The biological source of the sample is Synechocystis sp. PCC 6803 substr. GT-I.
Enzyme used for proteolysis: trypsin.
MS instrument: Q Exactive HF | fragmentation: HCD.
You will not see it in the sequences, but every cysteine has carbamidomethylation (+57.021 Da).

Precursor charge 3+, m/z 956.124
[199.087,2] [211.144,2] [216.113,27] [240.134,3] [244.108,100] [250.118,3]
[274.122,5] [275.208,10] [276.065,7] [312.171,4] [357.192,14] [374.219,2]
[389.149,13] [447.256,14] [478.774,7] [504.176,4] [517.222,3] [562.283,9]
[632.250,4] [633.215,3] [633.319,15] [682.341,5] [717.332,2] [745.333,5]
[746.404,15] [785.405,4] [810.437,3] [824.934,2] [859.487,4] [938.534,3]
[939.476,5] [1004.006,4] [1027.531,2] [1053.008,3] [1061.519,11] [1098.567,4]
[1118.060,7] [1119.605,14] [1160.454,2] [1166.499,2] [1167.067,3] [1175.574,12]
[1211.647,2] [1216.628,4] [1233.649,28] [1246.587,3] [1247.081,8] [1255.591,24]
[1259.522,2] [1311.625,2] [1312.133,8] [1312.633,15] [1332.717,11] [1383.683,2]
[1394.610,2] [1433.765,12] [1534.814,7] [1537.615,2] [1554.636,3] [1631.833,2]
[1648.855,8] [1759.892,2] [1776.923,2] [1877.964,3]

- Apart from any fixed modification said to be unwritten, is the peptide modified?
  No.

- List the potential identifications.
  * GWICDIDETQNTTVNYPILADGDKK | 99%

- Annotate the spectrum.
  [(244.11, "b2+"), (1233.65, "y11+"), (216.11, "a2+"), (1255.59, "y22++"), (1312.63, "y23++ iso1"), (746.40, "y7+"), (633.32, "y6+"), (1119.61, "y10+"), (357.19, "b3+"), (447.26, "y4+"), (389.15, "int. ICD"), (1175.57, "y21++"), (1433.77, "y13+"), (1061.52, "y19++"), (1332.72, "y12+"), (275.21, "y2+"), (562.28, "y5+"), (1312.13, "y23++"), (1247.08, "y22-NH3++"), (1648.86, "y15+"), (478.77, "y9++"), (276.07, "int. CD"), (1118.06, "y20++"), (1534.81, "y14+"), (939.48, "y17++"), (274.12, "int. IC"), (745.33, "b6+"), (504.18, "int. CDID"), (1004.01, "y18++"), (859.49, "y8+"), (632.25, "b5+"), (1216.63, "y11-NH3+"), (1167.07, "y21-NH3++"), (938.53, "y9-H2O+"), (1246.59, "y22-H2O++"), (1053.01, "y19-NH3++"), (1877.96, "y17+"), (517.22, "b4+"), (1776.92, "y16+"), (211.14, "int. PI"), (1759.89, "y16-NH3+"), (1631.83, "y15-NH3+"), (824.93, "y15++")]
Apparently also in the isolation window: ATEVETAIAELPETDPVK, charge 2, m/z 956.99; its peaks: y7+ 785.41, y9+ 1027.53, y10+ 1098.57, y11+ 1211.65